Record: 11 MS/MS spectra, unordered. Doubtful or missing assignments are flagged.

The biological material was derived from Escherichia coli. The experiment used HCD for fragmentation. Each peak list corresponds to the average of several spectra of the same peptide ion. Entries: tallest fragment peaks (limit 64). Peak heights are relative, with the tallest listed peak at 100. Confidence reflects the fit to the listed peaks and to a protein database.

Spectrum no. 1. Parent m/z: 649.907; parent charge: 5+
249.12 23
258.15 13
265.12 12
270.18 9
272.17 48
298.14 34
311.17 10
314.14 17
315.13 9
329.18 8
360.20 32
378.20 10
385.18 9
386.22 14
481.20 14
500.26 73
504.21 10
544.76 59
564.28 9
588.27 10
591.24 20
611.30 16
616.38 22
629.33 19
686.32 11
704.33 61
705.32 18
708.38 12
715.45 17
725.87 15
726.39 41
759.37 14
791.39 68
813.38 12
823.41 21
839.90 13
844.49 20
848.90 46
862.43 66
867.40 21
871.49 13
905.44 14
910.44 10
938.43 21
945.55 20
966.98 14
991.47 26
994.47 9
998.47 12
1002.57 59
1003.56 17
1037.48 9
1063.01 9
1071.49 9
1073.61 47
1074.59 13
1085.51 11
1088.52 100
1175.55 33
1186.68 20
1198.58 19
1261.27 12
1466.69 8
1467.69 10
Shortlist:
* SDASIYAFLSM[Oxidation]EQAIADAGLSPEAYQNNPR (0.90)
Organism: Escherichia coli
Order taken from the database: S1-L20, Y25-Q26, P29-R30
Peak labels:
| m/z | ion |
|---|---|
| 1088.52 | y_9 |
| 500.26 | y_4 |
| 791.39 | y_6 |
| 862.43 | y_7 |
| 544.76 | y_9²⁺ |
| 272.17 | y_2 |
| 298.14 | int PEA |
| 1175.55 | y_10 |
| 991.47 | y_8 |
| 314.14 | int SPE |
| 611.30 | y_5-NH3 |
| 386.22 | y_3 |
| 258.15 | int GLS |
| 1467.69 | b_14-CH4SO M+1 |
| 385.18 | int SPEA |
| 1071.49 | y_9-NH3 |
| 315.13 | int ADAG |
| 1466.69 | b_14-CH4SO |
| 329.18 | int AGLS |

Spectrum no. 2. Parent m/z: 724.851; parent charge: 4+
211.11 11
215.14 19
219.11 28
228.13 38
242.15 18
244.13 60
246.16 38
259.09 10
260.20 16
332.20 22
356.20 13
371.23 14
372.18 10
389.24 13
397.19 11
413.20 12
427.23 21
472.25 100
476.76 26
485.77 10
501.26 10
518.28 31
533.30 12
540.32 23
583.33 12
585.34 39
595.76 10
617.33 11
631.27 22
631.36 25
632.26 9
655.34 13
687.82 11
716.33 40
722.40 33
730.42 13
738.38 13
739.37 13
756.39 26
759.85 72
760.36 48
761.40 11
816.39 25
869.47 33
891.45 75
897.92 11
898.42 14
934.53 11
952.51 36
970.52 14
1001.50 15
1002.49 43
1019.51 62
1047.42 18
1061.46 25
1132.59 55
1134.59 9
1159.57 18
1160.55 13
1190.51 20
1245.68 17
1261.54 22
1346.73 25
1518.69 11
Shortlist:
* FAIIDAVNGEEYLSGLAEC[Dioxidation]FHLPEAR (0.90)
Organism: Escherichia coli
Order taken from the database: F1-A2, I4-V7, N8-E11, Y12-C19, P23-E24, A25-R26
Peak labels:
| m/z | ion |
|---|---|
| 472.25 | y_4 |
| 585.34 | y_5 |
| 246.16 | y_2 |
| 722.40 | y_6 |
| 869.47 | y_7 |
| 219.11 | b_2 |
| 332.20 | b_3 |
| 1159.57 | b_11 |
| 242.15 | int GLA |
| 371.23 | int LSGL |
| 730.42 | b_7 |
| 1160.55 | b_11 M+1 |

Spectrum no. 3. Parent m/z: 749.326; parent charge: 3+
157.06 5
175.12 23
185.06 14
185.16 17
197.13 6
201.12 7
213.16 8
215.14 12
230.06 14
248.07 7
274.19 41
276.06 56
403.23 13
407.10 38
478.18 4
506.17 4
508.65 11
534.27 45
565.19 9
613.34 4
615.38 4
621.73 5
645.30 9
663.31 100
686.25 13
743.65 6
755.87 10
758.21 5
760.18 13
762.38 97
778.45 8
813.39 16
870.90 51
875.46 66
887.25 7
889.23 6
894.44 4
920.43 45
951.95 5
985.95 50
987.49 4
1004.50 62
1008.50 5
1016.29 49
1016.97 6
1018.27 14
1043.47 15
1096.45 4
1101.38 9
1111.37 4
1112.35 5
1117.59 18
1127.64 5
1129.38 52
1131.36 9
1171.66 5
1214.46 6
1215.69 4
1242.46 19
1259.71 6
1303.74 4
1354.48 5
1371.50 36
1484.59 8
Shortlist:
* C[Carbamidomethyl]DMVDDEELLELVEMEVR with a sodium ion in place of a proton (+21.982 Da); the site is not settled (0.99)
Peak labels:
| m/z | ion |
|---|---|
| 663.31 | y_5 |
| 762.38 | y_6 |
| 875.46 | y_7 |
| 1004.50 | y_8 |
| 276.06 | b_2 |
| 1129.38 | b_9 |
| 870.90 | y_14²⁺ |
| 985.95 | y_16²⁺ |
| 1016.29 | b_8 |
| 534.27 | y_4 |
| 920.43 | y_15²⁺ |
| 274.19 | y_2 |
| 407.10 | b_3 |
| 1371.50 | b_11 |
| 175.12 | y_1 |
| 1242.46 | b_10 |
| 1117.59 | y_9 |
| 185.16 | int LV-CO |
| 813.39 | y_13²⁺ |
| 1043.47 | y_17²⁺ |
| 403.23 | y_3 |
| 755.87 | y_12²⁺ |
| 1101.38 | a_9 |
| 645.30 | y_5-H2O |
| 1484.59 | b_12 |
| 213.16 | int LV |
| 248.07 | a_2 |
| 887.25 | b_7 |
| 1214.46 | a_10 |
| 743.65 | precursor-NH3³⁺ |
| 1111.37 | b_9-H2O |
| 506.17 | b_4 |
| 478.18 | a_4 |
| 987.49 | y_8-NH3 |

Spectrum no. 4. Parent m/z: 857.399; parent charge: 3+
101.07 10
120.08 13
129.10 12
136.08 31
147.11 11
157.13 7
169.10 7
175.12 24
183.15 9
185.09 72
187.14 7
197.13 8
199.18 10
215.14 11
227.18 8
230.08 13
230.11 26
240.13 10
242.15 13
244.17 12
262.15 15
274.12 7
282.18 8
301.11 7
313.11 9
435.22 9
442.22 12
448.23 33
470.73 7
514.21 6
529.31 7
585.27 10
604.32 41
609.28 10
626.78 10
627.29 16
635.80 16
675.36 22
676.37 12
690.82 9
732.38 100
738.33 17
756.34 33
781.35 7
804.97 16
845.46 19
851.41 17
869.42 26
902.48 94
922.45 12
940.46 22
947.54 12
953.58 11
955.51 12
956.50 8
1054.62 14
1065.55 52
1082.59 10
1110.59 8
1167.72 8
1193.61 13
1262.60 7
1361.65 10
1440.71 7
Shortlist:
* [Carbamidomethyl]-TM[Oxidation]DEALELANDTQYGLGAGVWSR (0.50)
* TM[Oxidation]DEALE[Carbamidomethyl]LANDTQYGLGAGVWSR (0.10)
* TM[Oxidation]DE[Carbamidomethyl]ALELANDTQYGLGAGVWSR (0.10)
* TM[Oxidation]DEALELAND[Carbamidomethyl]TQYGLGAGVWSR (0.10)
Too few site-determining ions to place the modification firmly.
Peak labels (first sequence):
| m/z | ion |
|---|---|
| 732.38 | y_7 |
| 902.48 | y_9 |
| 1065.55 | y_10 |
| 604.32 | y_5 |
| 448.23 | y_3 |
| 136.08 | imm. Y |
| 230.11 | int TQ |
| 175.12 | y_1 |
| 675.36 | y_6 |
| 845.46 | y_8 |
| 262.15 | y_2 |
| 242.15 | int LGA |
| 230.08 | int ND |
| 1193.61 | y_11 |
| 676.37 | y_6 M+1 |
| 101.07 | imm. Q |
| 301.11 | int AND |
| 274.12 | int WS |

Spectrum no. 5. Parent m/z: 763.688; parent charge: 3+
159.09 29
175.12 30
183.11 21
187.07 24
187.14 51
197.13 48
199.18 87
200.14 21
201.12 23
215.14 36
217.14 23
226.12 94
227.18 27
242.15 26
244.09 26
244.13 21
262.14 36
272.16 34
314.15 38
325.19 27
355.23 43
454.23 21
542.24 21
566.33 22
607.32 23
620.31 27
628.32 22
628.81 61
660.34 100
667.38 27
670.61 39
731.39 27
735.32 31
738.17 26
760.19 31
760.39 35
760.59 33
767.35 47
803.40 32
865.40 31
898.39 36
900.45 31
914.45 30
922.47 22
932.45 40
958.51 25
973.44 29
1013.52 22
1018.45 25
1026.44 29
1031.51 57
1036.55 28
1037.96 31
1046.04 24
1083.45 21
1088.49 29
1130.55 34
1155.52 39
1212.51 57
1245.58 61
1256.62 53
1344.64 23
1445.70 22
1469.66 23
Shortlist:
* ITESEFLWQHNQ[Deamidated]DPMAVDK (0.65)
* ITESEFLWQHN[Deamidated]QDPMAVDK (0.30)
Too few site-determining ions to place the modification firmly.
Organism: Escherichia coli
Peak labels (first sequence):
| m/z | ion |
|---|---|
| 660.34 | y_6 |
| 187.14 | a_2 |
| 197.13 | b_2-H2O |
| 1155.52 | y_10 |
| 262.14 | y_2 |
| 215.14 | b_2 |
| 1037.96 | y_17²⁺ |
| 865.40 | y_14²⁺ |
| 735.32 | y_12²⁺ |
| 973.44 | y_16²⁺ |
| 159.09 | imm. W |
| 1088.49 | y_18²⁺ |
| 1018.45 | y_9 |
| 1469.66 | y_12 |
| 542.24 | b_5-H2O |
| 244.13 | y_2-H2O |

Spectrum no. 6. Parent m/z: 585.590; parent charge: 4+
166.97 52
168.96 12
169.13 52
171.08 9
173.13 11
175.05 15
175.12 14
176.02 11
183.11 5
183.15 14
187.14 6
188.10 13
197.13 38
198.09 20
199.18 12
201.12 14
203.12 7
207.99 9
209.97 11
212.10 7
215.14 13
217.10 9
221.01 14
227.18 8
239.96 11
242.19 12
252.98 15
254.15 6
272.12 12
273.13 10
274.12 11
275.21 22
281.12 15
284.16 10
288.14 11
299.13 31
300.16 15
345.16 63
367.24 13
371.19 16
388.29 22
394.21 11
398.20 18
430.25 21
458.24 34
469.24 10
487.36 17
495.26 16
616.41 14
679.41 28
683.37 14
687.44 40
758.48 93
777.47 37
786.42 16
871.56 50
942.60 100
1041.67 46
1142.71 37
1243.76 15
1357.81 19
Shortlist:
* ACIGIITNPVNTTVAIAAEVLKK (0.99)
Organism: Escherichia coli
Order taken from the database: A1-C2, I6-N8, P9-V10
Peak labels:
| m/z | ion |
|---|---|
| 942.60 | y_9 |
| 758.48 | y_7 |
| 345.16 | b_4 |
| 169.13 | int PV-CO |
| 871.56 | y_8 |
| 1041.67 | y_10 |
| 687.44 | y_6 |
| 197.13 | int PV |
| 777.47 | y_15²⁺ |
| 1142.71 | y_11 |
| 458.24 | b_5 |
| 679.41 | y_13²⁺ |
| 388.29 | y_3 |
| 275.21 | y_2 |
| 430.25 | a_5 |
| 1357.81 | y_13 |
| 487.36 | y_4 |
| 371.19 | int AAEV |
| 786.42 | b_8 |
| 300.16 | int AEV |
| 175.05 | b_2 |
| 1243.76 | y_12 |
| 616.41 | y_5 |
| 201.12 | int TV |
| 215.14 | int IT |
| 272.12 | int AAE |
| 199.18 | int II-CO |
| 242.19 | int LK |
| 288.14 | b_3 |
| 274.12 | int CIG |
| 173.13 | int TV-CO |
| 217.10 | int CI |
| 227.18 | int II |
| 212.10 | int NP |
| 187.14 | int IT-CO |
| 183.11 | int TV-H2O |

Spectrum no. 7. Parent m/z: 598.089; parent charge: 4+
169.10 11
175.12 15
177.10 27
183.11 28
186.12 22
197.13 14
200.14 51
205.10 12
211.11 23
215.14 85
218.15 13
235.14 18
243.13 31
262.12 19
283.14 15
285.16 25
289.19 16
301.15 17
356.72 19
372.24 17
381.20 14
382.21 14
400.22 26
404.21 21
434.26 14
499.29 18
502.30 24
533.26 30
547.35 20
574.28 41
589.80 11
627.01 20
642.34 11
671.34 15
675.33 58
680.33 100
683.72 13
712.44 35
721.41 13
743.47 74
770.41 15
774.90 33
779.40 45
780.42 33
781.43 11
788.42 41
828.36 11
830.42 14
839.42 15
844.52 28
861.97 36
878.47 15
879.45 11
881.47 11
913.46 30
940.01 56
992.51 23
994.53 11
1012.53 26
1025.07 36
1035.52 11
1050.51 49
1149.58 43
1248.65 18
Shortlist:
* INLGIGVYKDETGK[Carbamidomethyl]TPVLTSVK (0.25)
* INLGIGVYK[Carbamidomethyl]DETGKTPVLTSVK (0.25)
* INLGIGVYKDE[Carbamidomethyl]TGKTPVLTSVK (0.20)
* INLGIGVYKD[Carbamidomethyl]ETGKTPVLTSVK (0.15)
Too few site-determining ions to place the modification firmly.
Organism: Escherichia coli
Peak labels (first sequence):
| m/z | ion |
|---|---|
| 743.47 | y_7 |
| 940.01 | y_17²⁺ |
| 200.14 | a_2 |
| 1025.07 | y_19²⁺ |
| 861.97 | y_15²⁺ |
| 844.52 | y_8 |
| 285.16 | int NLG |
| 211.11 | b_2-NH3 |
| 627.01 | y_17³⁺ |
| 547.35 | y_5 |
| 372.24 | y_7²⁺ |
| 434.26 | y_4 |
| 683.72 | y_19³⁺ |
| 721.41 | y_20³⁺ |

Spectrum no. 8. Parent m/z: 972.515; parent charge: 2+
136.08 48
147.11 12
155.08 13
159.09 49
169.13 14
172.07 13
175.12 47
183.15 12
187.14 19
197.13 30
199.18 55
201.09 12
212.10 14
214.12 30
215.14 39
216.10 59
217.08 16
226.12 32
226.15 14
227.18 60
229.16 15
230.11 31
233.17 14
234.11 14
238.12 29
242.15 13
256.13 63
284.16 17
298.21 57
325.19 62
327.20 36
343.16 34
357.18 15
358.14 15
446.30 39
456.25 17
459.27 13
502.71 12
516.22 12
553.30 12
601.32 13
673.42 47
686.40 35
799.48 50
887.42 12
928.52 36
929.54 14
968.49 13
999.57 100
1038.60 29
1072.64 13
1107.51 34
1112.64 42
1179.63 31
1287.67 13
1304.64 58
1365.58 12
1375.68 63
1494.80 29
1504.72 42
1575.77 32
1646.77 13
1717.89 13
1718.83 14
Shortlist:
* LIAAAE[Dioxidation]AC[Carbamidomethyl]IAELNLNAVR (0.99)
Organism: Escherichia coli
Order taken from the database: A7-C8, N13-L14, N15-V17
Peak labels:
| m/z | ion |
|---|---|
| 999.57 | y_9 |
| 227.18 | b_2 |
| 298.21 | b_3 |
| 199.18 | a_2 |
| 799.48 | y_7 |
| 175.12 | y_1 |
| 1112.64 | y_10 |
| 1504.72 | y_13 |
| 928.52 | y_8 |
| 327.20 | int IAAA |
| 686.40 | y_6 |
| 1575.77 | y_14 |
| 214.12 | int AAA |
| 357.18 | int ELN |
| 929.54 | y_8 M+1 |
| 601.32 | b_6 |
| 1717.89 | y_16 |
| 459.27 | y_4 |

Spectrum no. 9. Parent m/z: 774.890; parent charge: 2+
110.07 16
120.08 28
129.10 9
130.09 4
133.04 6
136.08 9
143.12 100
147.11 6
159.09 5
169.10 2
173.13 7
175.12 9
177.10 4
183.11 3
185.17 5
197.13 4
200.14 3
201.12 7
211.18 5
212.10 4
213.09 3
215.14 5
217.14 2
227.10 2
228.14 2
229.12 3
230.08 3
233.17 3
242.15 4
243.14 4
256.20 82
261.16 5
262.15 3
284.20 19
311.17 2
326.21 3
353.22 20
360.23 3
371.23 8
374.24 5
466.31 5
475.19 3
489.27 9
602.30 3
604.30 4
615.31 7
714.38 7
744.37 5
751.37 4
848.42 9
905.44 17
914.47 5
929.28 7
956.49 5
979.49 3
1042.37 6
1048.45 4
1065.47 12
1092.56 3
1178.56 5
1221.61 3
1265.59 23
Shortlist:
* [Carbamidomethyl]-LLSLC[Carbamidomethyl]GPFDDNIK (0.99)
Organism: Escherichia coli
Order taken from the database: L1-L2, N11-I12
Peak labels:
| m/z | ion |
|---|---|
| 143.12 | a_1 |
| 256.20 | a_2 |
| 120.08 | imm. F |
| 1265.59 | y_11 |
| 353.22 | b_3-H2O |
| 284.20 | b_2 |
| 905.44 | y_8 |
| 1065.47 | y_9 |
| 848.42 | y_7 |
| 129.10 | y_1-H2O |
| 489.27 | y_4 |
| 371.23 | b_3 |
| 201.12 | int LS |
| 173.13 | int LS-CO |
| 147.11 | y_1 |
| 133.04 | imm. C(cam) |
| 374.24 | y_3 |
| 1178.56 | y_10 |
| 466.31 | b_4-H2O |
| 130.09 | y_1-NH3 |
| 751.37 | y_6 |
| 604.30 | y_5 |
| 1048.45 | y_9-NH3 |
| 230.08 | int DN |
| 183.11 | int LS-H2O |
| 475.19 | int PFDD |
| 200.14 | int NI-CO |
| 228.14 | int NI |

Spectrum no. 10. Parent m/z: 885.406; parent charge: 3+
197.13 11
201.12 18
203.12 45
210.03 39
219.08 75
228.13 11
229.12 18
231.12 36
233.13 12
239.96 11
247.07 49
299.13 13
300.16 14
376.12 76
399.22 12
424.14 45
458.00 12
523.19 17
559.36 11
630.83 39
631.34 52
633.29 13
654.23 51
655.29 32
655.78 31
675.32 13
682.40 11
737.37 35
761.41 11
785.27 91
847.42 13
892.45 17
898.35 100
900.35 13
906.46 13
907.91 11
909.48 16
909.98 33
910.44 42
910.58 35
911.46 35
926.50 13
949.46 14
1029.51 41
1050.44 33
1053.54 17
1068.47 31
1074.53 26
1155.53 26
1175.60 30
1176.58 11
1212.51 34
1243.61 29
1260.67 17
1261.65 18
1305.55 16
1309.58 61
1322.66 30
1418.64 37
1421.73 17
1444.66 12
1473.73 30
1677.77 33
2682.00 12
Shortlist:
* DMEFVQYHPTGLPGSGILM[Oxidation]TEGCR (0.90)
Organism: Escherichia coli
Order taken from the database: D1-M2, V5-H8, P9-G11, P13-R24
Peak labels:
| m/z | ion |
|---|---|
| 376.12 | b_3 |
| 219.08 | a_2 |
| 247.07 | b_2 |
| 1418.64 | b_12 |
| 1050.44 | b_8 |
| 523.19 | b_4 |
| 1305.55 | b_11 |
| 675.32 | y_13²⁺ |

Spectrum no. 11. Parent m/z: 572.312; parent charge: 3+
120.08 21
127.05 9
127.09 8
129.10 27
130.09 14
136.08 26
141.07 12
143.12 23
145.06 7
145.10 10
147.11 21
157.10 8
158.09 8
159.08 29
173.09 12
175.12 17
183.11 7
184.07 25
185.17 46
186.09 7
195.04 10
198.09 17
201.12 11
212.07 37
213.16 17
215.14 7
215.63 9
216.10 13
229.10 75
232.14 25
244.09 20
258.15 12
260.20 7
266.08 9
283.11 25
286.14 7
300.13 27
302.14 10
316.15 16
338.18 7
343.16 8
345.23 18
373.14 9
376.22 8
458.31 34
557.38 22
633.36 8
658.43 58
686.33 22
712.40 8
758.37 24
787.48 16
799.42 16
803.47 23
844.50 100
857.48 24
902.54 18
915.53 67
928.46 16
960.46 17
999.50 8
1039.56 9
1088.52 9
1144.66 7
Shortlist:
* [Carbamidomethyl]-VGEEVEIVGIKETQK (0.60)
* VGE[Carbamidomethyl]EVEIVGIKETQK (0.15)
* VGEE[Carbamidomethyl]VEIVGIKETQK (0.10)
Too few site-determining ions to place the modification firmly.
Peak labels (first sequence):
| m/z | ion |
|---|---|
| 129.10 | a_1 |
| 803.47 | y_7 |
| 147.11 | y_1 |
| 902.54 | y_8 |
| 130.09 | y_1-NH3 |
| 258.15 | y_2-NH3 |
| 633.36 | y_5 |
| 376.22 | y_3 |
| 157.10 | b_1 |
| 343.16 | b_3 |
| 1144.66 | y_10 |